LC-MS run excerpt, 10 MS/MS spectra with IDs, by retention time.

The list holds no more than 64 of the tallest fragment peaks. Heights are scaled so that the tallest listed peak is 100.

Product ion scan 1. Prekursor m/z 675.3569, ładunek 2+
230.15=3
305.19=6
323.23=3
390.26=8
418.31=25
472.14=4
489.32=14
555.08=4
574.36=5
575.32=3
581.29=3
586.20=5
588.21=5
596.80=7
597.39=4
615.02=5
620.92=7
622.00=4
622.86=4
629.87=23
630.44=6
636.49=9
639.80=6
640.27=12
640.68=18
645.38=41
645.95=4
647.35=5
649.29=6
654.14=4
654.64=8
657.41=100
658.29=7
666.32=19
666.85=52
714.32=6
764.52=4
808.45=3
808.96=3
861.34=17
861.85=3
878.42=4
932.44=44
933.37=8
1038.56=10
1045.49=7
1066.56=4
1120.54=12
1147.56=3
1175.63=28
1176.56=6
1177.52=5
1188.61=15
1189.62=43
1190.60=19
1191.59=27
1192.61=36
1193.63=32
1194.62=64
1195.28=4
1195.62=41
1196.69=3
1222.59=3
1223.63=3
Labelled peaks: 472.14 y3+ +C[Carbamidomethyl]HR, 586.20 y4+ +N, 714.32 y5+ +Q, 861.34 y6+ +F, 932.44 y7+ +A, 418.31 b1+ +[TMTpro]-L, 489.32 b2+ +A, 636.49 b3+ +F, 764.52 b4+ +Q, 878.42 b5+ +N, 1038.56 b6+ +C[Carbamidomethyl], 1175.63 b7+ +H, 390.26 a1+, 666.85 p-H2O++, 933.37 y7+ 13C, 1176.56 b7+ 13C
Best match: [TMTpro]-LAFQNC[Carbamidomethyl]HR, 99%
Bonds covered: 7 of 7
Residues whose order the peaks leave open: none

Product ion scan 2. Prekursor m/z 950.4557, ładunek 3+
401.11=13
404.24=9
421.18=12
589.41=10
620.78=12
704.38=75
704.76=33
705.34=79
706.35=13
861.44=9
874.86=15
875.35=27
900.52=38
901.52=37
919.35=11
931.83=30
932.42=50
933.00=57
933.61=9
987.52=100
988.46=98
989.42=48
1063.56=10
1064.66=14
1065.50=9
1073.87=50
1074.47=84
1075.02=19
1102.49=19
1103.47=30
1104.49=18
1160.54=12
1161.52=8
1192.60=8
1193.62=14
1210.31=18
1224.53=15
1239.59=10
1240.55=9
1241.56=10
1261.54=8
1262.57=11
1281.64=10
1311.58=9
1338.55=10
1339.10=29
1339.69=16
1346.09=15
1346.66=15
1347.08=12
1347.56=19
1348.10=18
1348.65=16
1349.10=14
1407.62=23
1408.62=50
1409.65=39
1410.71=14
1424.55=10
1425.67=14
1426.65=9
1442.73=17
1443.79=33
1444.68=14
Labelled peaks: 987.52 y10+, 1102.49 y11+ +D, 1239.59 y12+ +H, 1407.62 y14+ +PA, 704.76 y14++, 1073.87 y20++, 404.24 b1+ +[TMTpro]-V, 589.41 b3+ +GQ, 900.52 b6+ +DPV, 1063.56 b7+ +Y, 1192.60 b8+ +E, 1442.73 b10+ +SY, 932.42 b14++, 1064.66 y20-H2O++, 1261.54 b9-H2O+, 1425.67 b10-NH3+, 1240.55 y12+ 13C, 1426.65 b10-NH3+ 13C
Best match: [TMTpro]-VGQDPVYESYPAHDPC[Carbamidomethyl]AGAVAADR, 90%
Bonds covered: 10 of 23
Protein match: Putative LacI-family transcriptional regulator (KY5_4005, A0A291QC32)
Residues whose order the peaks leave open: G2-Q3, P5-V6, S9-Y10, P11-A12, P15-R24

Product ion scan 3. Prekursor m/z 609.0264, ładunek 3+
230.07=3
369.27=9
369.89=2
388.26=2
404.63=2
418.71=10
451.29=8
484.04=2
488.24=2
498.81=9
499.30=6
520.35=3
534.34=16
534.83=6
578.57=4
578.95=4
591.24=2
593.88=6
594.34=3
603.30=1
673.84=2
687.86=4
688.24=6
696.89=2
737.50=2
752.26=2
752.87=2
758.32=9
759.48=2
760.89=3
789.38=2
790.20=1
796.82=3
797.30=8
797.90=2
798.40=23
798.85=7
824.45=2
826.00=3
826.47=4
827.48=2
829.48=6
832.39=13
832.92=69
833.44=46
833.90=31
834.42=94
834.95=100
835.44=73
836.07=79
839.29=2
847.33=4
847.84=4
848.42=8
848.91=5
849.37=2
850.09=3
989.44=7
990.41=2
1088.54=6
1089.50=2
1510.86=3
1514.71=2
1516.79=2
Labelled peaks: 451.29 y1+ +K[TMTpro], 758.32 y3+ +FC[Carbamidomethyl], 829.48 y4+ +A, 989.44 y5+ +C[Carbamidomethyl], 1088.54 y6+ +V, 737.50 b1+ +[TMTpro]-K[TMTpro], 369.27 b1++, 418.71 b2++ +V, 498.81 b3++ +C[Carbamidomethyl], 534.34 b4++ +A, 687.86 b6++ +FC[Carbamidomethyl], 594.34 y2-NH3+, 759.48 y3+ 13C, 990.41 y5+ 13C, 1089.50 y6+ 13C
Best match: [TMTpro]-K[TMTpro]VC[Carbamidomethyl]AFC[Carbamidomethyl]K[TMTpro], 90%
Bonds covered: 5 of 6
Protein match: Small ribosomal subunit protein bS18 (rpsR, A0A291QC60)
Residues whose order the peaks leave open: F5-C6

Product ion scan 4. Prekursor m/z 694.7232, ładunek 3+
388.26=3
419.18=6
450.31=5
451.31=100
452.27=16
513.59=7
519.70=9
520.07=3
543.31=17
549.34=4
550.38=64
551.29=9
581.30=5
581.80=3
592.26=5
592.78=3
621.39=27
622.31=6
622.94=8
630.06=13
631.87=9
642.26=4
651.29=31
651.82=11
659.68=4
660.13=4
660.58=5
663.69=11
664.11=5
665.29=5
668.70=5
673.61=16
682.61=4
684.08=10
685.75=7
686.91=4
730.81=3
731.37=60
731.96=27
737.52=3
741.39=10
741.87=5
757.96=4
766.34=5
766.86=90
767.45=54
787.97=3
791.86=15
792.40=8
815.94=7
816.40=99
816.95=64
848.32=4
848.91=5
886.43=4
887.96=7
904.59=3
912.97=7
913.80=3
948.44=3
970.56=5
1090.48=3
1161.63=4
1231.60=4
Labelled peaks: 451.31 y1+ +K[TMTpro], 550.38 y2+ +V, 621.39 y3+ +A, 1090.48 b7+, 1161.63 b8+ +A, 581.30 b8++, 631.87 b9++ +T, 731.37 b12++ +GAA, 766.86 b13++ +A, 816.40 b14++ +V, 622.94 b9-H2O++, 651.29 b10-H2O++, 452.27 y1+ 13C, 551.29 y2+ 13C, 622.31 y3+ 13C
Best match: [TMTpro]-LELEGDEATGAAAVK[TMTpro], 90%
Bonds covered: 6 of 14
Protein match: Chaperonin GroEL (groEL, A0A291QB28)
Residues whose order the peaks leave open: L1-E7, G10-A12

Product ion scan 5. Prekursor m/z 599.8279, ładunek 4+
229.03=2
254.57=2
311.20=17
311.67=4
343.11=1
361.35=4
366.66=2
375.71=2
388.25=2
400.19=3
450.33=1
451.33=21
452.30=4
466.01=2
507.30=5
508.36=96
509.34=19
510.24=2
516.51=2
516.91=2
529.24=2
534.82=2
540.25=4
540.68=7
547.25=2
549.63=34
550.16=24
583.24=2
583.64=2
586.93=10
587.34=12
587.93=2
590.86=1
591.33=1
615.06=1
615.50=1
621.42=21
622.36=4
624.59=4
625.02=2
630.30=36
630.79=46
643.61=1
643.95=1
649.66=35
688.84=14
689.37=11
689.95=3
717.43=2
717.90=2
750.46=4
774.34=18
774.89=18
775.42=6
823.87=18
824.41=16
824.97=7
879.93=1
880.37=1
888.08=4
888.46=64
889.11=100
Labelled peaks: 451.33 y1+ +K[TMTpro], 508.36 y2+ +G, 621.42 y3+ +L, 311.20 y3++, 750.46 y4+ +E, 375.71 y4++, 688.84 b9++, 717.43 b10++ +G, 774.34 b11++ +N, 823.87 b12++ +V, 888.46 b13++ +E, 630.30 b8-H2O++, 452.30 y1+ 13C, 509.34 y2+ 13C, 622.36 y3+ 13C
Best match: [TMTpro]-TFQAIDHC[Carbamidomethyl]VGNVELGK[TMTpro], 99%
Bonds covered: 7 of 15
Residues whose order the peaks leave open: T1-V9

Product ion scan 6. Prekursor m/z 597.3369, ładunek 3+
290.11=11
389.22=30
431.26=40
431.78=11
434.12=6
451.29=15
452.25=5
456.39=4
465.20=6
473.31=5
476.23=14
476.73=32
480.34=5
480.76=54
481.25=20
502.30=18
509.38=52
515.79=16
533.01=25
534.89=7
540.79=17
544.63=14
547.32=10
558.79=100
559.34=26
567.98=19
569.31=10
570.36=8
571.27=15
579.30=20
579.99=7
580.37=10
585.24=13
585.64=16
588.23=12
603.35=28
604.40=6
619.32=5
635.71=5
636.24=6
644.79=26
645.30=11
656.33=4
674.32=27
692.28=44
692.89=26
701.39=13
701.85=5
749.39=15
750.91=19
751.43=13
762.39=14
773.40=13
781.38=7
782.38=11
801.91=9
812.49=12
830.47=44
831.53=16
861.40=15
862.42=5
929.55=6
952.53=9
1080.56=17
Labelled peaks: 290.11 y2+ +DR, 389.22 y3+ +V, 502.30 y4+ +I, 603.35 y5+ +T, 674.32 y6+ +A, 773.40 y7+ +V, 830.47 y8+ +G, 929.55 y9+ +V, 465.20 y9++, 579.30 y11++ +EV, 434.12 b1+ +[TMTpro]-E, 762.39 b5+, 861.40 b6+ +V, 431.26 b6++, 480.76 b7++ +V, 509.38 b8++ +G, 558.79 b9++ +V, 644.79 b11++ +AT, 701.39 b12++ +I, 750.91 b13++ +V, 656.33 y6-H2O+, 812.49 y8-H2O+, 456.39 y9-H2O++, 692.28 b12-H2O++, 585.24 y5-H2O+ or b10-H2O++, 604.40 y5+ 13C, 831.53 y8+ 13C, 862.42 b6+ 13C
Best match: [TMTpro]-EAGAEVVGVATIVDR, 99%
Bonds covered: 11 of 14
Protein match: Orotate phosphoribosyltransferase (pyrE, A0A291QC38)
Residues whose order the peaks leave open: A2-A4, D14-R15

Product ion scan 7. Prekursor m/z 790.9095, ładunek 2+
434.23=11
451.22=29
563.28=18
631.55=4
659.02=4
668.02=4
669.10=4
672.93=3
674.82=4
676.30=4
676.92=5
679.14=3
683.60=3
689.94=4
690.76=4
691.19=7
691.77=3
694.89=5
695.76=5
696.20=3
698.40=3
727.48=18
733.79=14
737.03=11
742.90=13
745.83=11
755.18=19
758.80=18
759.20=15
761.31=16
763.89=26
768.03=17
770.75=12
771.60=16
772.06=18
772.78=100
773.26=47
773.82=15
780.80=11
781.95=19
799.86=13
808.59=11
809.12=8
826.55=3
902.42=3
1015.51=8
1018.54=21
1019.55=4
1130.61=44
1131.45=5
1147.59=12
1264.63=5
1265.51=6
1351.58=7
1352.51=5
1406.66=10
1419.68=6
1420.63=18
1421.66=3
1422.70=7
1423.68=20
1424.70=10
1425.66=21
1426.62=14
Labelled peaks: 451.22 y3+ +FER, 1018.54 y8+, 1147.59 y9+ +E, 434.23 b1+ +[TMTpro]-E, 563.28 b2+ +E, 902.42 b5+ +PEL, 1015.51 b6+ +L, 1130.61 b7+ +D, 1406.66 b9+ +FE, 781.95 p-H2O++, 1019.55 y8+ 13C, 1131.45 b7+ 13C
Best match: [TMTpro]-EEPELLDFER, 98%
Bonds covered: 6 of 9
Residues whose order the peaks leave open: P3-L5, F8-E9

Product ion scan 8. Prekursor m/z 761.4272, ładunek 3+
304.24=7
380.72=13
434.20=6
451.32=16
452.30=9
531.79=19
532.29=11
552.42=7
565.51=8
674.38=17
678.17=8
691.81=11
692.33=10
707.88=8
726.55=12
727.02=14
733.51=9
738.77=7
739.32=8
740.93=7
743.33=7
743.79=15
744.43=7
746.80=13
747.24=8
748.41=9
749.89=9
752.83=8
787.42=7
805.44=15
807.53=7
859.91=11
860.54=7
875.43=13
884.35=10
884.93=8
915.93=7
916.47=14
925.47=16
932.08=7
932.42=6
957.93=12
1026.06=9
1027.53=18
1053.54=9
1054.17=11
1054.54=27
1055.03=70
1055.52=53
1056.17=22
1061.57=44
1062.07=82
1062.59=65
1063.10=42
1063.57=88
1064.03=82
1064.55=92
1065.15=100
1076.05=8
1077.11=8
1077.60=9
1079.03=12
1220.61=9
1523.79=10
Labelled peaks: 674.38 y6+, 787.42 y7+ +I, 925.47 y17++, 434.20 b1+ +[TMTpro]-E, 380.72 b4++ +IGR, 691.81 b10++, 748.41 b11++ +I, 805.44 b12++ +I, 884.35 b14++ +GT, 1055.03 b17++ +ILD, 1220.61 y11-NH3+, 915.93 y17-H2O++, 743.33 b4-NH3+, 1027.53 b7-H2O+, 739.32 b11-H2O++, 875.43 b14-NH3++ or b14-H2O++
Best match: [TMTpro]-EIGRPSTYSSIIGTILDR, 90%
Bonds covered: 7 of 17
Protein match: DNA topoisomerase 1 (topA, A0A291QD26)
Residues whose order the peaks leave open: I2-R4, P5-S10, G13-T14, I15-D17

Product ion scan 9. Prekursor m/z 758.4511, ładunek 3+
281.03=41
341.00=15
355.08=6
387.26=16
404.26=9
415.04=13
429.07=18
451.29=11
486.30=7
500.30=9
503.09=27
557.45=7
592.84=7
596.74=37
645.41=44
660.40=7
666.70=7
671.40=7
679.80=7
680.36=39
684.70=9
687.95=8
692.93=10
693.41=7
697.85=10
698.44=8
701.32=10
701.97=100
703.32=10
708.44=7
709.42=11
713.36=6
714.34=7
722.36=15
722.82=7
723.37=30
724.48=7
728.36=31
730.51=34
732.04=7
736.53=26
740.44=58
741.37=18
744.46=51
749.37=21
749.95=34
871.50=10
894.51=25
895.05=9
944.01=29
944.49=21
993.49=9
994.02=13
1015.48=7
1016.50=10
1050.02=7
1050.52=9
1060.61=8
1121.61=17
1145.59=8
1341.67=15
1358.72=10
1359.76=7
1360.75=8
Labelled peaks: 387.26 y3+ +VLR, 486.30 y4+ +V, 713.36 y6+ +NL, 871.50 y8+ +SA, 728.36 y14++, 666.70 b10++, 701.97 b11++ +A, 894.51 b15++, 944.01 b16++ +V, 994.02 b17++ +V, 1050.52 b18++ +L, 592.84 b9-H2O++, 692.93 b11-H2O++, 736.53 b12-H2O++
Best match: [TMTpro]-LSAELLISAEASANLVVLR, 90%
Bonds covered: 8 of 18
Protein match: Arginine repressor (argR, A0A291Q3P0)
Residues whose order the peaks leave open: L1-L5, L6-E10, S12-A13, N14-L15

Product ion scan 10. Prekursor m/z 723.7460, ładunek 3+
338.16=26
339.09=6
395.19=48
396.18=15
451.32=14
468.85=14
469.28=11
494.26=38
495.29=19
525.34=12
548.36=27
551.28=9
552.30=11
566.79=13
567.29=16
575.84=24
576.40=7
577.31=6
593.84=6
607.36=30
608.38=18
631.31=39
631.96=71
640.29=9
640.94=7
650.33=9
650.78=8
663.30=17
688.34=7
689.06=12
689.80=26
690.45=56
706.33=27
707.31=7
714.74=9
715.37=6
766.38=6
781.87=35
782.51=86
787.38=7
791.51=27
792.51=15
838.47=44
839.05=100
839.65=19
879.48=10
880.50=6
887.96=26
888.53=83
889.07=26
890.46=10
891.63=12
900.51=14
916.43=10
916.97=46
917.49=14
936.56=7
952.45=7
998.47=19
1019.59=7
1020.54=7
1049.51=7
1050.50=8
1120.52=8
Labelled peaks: 338.16 y2+ +YR, 395.19 y3+ +G, 494.26 y4+ +V, 607.36 y5+ +I, 791.51 y7+ +AI, 890.46 y8+ +V, 1019.59 y9+ +E, 1120.52 y10+ +T, 766.38 b4+, 879.48 b5+ +I, 936.56 b6+ +G, 1049.51 b7+ +L, 575.84 b8++ +T, 640.29 b9++ +E, 689.80 b10++ +V, 781.87 b12++ +AI, 838.47 b13++ +I, 887.96 b14++ +V, 916.97 b15++ +G, 548.36 b2-H2O+, 566.79 b8-H2O++, 631.31 b9-H2O++, 396.18 y3+ 13C, 792.51 y7+ 13C, 880.50 b5+ 13C
Best match: [TMTpro]-NFAEIGLTEVAIIVGYR, 99%
Bonds covered: 11 of 16
Protein match: Putative nucleotide sugar-1-phosphate transferase (KY5_7127, A0A291QL22)
Residues whose order the peaks leave open: N1-E4, A11-I12, Y16-R17

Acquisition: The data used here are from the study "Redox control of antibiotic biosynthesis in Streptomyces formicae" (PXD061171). This one is from Streptomyces formicae. Protease used: trypsin. Note that the data were acquired on Orbitrap Eclipse with CID fragmentation. The fragment scans are low resolution (about ±0.5 m/z).